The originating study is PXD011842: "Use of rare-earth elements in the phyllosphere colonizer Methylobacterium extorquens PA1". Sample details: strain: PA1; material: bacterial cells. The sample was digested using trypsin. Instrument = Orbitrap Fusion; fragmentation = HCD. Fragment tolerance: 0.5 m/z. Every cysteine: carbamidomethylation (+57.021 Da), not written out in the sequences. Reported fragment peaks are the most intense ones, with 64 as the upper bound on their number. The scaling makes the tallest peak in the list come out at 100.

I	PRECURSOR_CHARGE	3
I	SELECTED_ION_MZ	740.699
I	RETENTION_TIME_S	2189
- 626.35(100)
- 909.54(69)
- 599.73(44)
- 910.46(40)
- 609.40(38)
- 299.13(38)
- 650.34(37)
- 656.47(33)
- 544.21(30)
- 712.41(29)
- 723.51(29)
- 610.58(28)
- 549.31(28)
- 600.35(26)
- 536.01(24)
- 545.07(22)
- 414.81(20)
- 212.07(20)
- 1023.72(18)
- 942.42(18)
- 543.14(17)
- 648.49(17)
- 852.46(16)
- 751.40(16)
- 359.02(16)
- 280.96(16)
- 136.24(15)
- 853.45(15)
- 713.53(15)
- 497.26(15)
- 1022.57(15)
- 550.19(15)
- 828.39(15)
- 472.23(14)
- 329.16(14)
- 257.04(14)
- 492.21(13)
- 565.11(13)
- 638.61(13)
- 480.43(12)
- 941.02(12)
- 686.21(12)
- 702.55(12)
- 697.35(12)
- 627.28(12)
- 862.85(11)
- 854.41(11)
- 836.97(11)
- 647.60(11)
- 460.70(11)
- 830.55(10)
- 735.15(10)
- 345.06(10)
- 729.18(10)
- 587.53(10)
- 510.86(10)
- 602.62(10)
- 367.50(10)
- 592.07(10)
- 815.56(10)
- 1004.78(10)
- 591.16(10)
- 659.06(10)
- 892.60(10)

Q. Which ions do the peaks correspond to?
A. imm(Y) at 136.24, b2 at 212.07, y4 at 492.21, b4 at 497.26, b9++ at 536.01, y5 at 549.31, b10++ at 599.73, y6 at 650.34, b11++ at 656.47, y7 at 751.40, y8 at 852.46, y9 at 909.54, y9 isotope at 910.46, b8 at 942.42, y10 at 1022.57

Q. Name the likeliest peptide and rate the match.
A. NPERPGYQQQLGTTTGGPRY, high, 99%